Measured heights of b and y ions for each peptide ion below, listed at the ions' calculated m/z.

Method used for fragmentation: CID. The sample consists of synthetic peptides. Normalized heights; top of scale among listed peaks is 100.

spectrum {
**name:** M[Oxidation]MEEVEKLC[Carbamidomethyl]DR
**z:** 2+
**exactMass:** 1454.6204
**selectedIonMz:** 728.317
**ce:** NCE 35
MZ | RelativeIntensity | Annotation
279.083 | 25 | b2
346.181 | 8 | y5 2+
408.126 | 25 | b3
450.177 | 42 | y3
524.758 | 17 | y8 2+
537.168 | 25 | b4
563.261 | 50 | y4
589.280 | 33 | y9 2+
636.237 | 25 | b5
691.356 | 83 | y5
765.279 | 17 | b6
820.398 | 100 | y6
919.467 | 67 | y7
1006.458 | 17 | b8
1048.509 | 33 | y8
1177.552 | 50 | y9
1281.516 | 67 | b10
}

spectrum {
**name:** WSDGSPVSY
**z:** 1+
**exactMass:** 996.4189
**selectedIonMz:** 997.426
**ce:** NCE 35
MZ | RelativeIntensity | Annotation
389.146 | 2 | b3
465.234 | 100 | y4
533.199 | 8 | b5
552.266 | 6 | y5
609.288 | 4 | y6
630.252 | 10 | b6
724.315 | 12 | y7
729.320 | 54 | b7
811.347 | 5 | y8
816.352 | 47 | b8
}

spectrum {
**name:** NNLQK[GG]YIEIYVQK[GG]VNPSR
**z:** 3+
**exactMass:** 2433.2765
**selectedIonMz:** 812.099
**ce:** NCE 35
MZ | RelativeIntensity | Annotation
229.093 | 2 | b2
262.151 | 3 | y2
342.177 | 26 | b3
356.690 | 4 | b5 2+
359.204 | 75 | y3
407.730 | 8 | y6 2+
438.222 | 2 | b6 2+
470.236 | 18 | b4
471.759 | 15 | y7 2+
473.247 | 100 | y4
494.764 | 2 | b7 2+
521.294 | 30 | y8 2+
559.285 | 9 | b8 2+
572.315 | 97 | y5
602.825 | 23 | y9 2+
615.828 | 16 | b9 2+
659.367 | 18 | y10 2+
697.359 | 19 | b10 2+
712.374 | 19 | b5
723.889 | 12 | y11 2+
746.893 | 16 | b11 2+
780.431 | 23 | y12 2+
814.453 | 6 | y6
861.962 | 17 | y13 2+
875.437 | 16 | b6
931.992 | 27 | b13 2+
942.512 | 80 | y7
981.526 | 38 | b14 2+
983.031 | 40 | y14 2+
988.521 | 20 | b7
1038.547 | 46 | b15 2+
1041.580 | 44 | y8
1047.061 | 43 | y15 2+
1087.074 | 3 | b16 2+
1103.603 | 53 | y16 2+
1117.564 | 20 | b8
1130.590 | 11 | b17 2+
1160.624 | 3 | y17 2+
1204.643 | 24 | y9
1230.648 | 31 | b9
1317.727 | 4 | y10
1393.711 | 16 | b10
1446.770 | 3 | y11
1492.779 | 15 | b11
1559.854 | 1 | y12
1620.838 | 6 | b12
}

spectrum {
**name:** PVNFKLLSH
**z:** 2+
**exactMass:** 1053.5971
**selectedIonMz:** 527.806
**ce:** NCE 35
MZ | RelativeIntensity | Annotation
156.077 | 15 | y1
197.128 | 18 | b2
235.142 | 1 | y4 2+
243.109 | 19 | y2
311.171 | 20 | b3
356.193 | 11 | y3
372.724 | 2 | y6 2+
406.755 | 4 | b7 2+
429.745 | 70 | y7 2+
450.271 | 4 | b8 2+
458.240 | 11 | b4
469.277 | 27 | y4
479.279 | 39 | y8 2+
586.335 | 11 | b5
597.372 | 29 | y5
699.419 | 14 | b6
744.440 | 28 | y6
812.503 | 32 | b7
858.483 | 100 | y7
899.535 | 40 | b8
957.552 | 8 | y8
}

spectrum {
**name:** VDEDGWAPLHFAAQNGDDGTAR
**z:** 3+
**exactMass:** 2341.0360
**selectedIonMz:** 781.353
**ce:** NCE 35
MZ | RelativeIntensity | Annotation
344.145 | 2 | b3
404.225 | 7 | y4
459.172 | 7 | b4
467.205 | 3 | y9 2+
502.723 | 3 | y10 2+
516.194 | 2 | b5
519.252 | 9 | y5
538.242 | 1 | y11 2+
611.776 | 2 | y12 2+
634.279 | 6 | y6
669.809 | 5 | b12 2+
680.305 | 13 | y13 2+
691.301 | 17 | y7
702.273 | 17 | b6
705.328 | 6 | b13 2+
736.847 | 4 | y14 2+
769.357 | 27 | b14 2+
773.310 | 11 | b7
785.374 | 2 | y15 2+
805.344 | 20 | y8
820.892 | 100 | y16 2+
826.379 | 9 | b15 2+
854.889 | 3 | b16 2+
870.363 | 2 | b8
912.403 | 4 | b17 2+
913.932 | 24 | y17 2+
933.402 | 11 | y9
942.443 | 34 | y18 2+
969.916 | 3 | b18 2+
983.447 | 1 | b9
999.956 | 20 | y19 2+
1004.439 | 14 | y10
1064.478 | 18 | y20 2+
1075.476 | 9 | y11
1120.506 | 1 | b10
1121.991 | 10 | y21 2+
1222.545 | 6 | y12
1338.611 | 2 | b12
1409.648 | 3 | b13
}

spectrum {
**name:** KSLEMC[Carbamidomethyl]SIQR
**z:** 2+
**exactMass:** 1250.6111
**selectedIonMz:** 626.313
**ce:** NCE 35
MZ | RelativeIntensity | Annotation
216.134 | 3 | b2
303.178 | 5 | y2
329.218 | 2 | b3
397.686 | 1 | y6 2+
416.262 | 4 | y3
458.261 | 7 | b4
503.294 | 16 | y4
518.749 | 2 | y8 2+
562.265 | 4 | y9 2+
589.301 | 8 | b5
663.324 | 34 | y5
749.332 | 4 | b6
794.365 | 60 | y6
836.364 | 2 | b7
923.407 | 44 | y7
949.448 | 7 | b8
1036.491 | 44 | y8
1077.507 | 10 | b9
1123.523 | 100 | y9
}